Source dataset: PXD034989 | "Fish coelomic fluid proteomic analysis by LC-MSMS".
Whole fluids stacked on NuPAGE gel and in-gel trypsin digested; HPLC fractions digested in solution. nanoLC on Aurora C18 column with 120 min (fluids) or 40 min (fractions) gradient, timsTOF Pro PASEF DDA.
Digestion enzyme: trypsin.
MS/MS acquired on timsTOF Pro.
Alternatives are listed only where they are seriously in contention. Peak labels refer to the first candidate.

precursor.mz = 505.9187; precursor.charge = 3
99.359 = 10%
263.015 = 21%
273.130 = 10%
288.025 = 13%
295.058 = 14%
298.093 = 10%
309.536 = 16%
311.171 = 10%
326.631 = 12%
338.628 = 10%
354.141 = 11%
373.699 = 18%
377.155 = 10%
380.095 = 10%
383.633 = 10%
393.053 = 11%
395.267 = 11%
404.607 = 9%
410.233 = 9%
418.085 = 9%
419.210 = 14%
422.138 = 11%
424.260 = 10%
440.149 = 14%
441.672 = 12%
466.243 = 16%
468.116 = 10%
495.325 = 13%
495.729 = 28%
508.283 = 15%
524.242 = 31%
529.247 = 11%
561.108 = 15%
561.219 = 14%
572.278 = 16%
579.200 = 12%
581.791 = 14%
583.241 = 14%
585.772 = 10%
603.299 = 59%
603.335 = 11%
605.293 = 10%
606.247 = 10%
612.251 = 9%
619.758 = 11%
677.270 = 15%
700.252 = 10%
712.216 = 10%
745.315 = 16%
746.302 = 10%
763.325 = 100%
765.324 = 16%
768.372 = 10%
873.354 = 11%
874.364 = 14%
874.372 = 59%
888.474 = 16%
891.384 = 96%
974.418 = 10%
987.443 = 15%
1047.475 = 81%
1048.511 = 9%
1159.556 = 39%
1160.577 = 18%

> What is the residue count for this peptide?
The peptide has 14 residues.

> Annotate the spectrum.
466.243 y3
603.299 y4
763.325 y5
891.384 y6
495.729 y7(2+)
1047.475 y8
524.242 y8(2+)
1160.577 y9
746.302 y5-NH3
874.364 y6-NH3
572.278 y9-NH3(2+)
508.283 b7-H2O

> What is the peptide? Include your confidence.
* AGGAVIGVQC(cam)HYQR (firm, 99%)